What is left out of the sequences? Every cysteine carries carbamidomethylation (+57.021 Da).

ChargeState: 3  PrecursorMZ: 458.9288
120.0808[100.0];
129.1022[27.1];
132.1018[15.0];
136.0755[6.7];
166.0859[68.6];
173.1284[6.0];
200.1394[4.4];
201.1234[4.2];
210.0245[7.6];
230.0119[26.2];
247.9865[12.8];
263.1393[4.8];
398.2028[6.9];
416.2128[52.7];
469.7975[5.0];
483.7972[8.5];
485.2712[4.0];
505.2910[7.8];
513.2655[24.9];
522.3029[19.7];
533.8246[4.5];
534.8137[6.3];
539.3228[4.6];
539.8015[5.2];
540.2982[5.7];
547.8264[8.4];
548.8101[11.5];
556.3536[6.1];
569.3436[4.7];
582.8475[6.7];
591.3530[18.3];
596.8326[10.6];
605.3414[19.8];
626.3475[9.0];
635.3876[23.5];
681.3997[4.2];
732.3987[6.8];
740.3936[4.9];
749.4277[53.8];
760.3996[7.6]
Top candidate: KTDAPLNIRSIF
P(correct): 0.99
Could also be: none found
Modified residues: none; Molecular formula: C62H103N17O18; Calculated mass: 1373.7667 Da; Intensity explained: 68%; Backbone bonds with an ion: 8 of 11; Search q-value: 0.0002; Protein: Heat shock protein 75 kDa, mitochondrial (TRAP1, Q12931); Location: 332-343; Taxon: Homo sapiens; Measured neutral mass: 1373.765 Da; Stretches of unproven order: K1-A4
Ion assignments: y1 166.0859; y4 522.3029; y5 635.3876; y6 749.4277; b4 416.2128; b5 513.2655; b6 626.3475; b7 740.3936; b9(2+) 505.2910; b10(2+) 548.8101; y6-NH3 732.3987; b4-H2O 398.2028; b10-H2O(2+) 539.8015; b10-NH3(2+) 540.2982; b11-NH3(2+) 596.8326; a5 485.2712; internal SI-CO 173.1284; internal SI 201.1234; internal PLNIRS 681.3997; imm F 120.0808

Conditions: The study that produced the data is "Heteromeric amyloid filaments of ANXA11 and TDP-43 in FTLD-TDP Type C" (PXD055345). In terms of species, the sample is from Homo sapiens. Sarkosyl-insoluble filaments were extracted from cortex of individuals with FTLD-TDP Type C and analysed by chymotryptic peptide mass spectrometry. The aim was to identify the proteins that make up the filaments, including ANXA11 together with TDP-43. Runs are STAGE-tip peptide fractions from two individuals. The sample: material: prefrontal cortex, sarkosyl-insoluble filament extract; clinical group: FTLD-TDP type C; extract: sarkosyl-insoluble, chymotrypsin digest; fraction: 2. Digestion: chymotrypsin. The measurements used Q Exactive Plus as the mass spectrometer and HCD for fragmentation.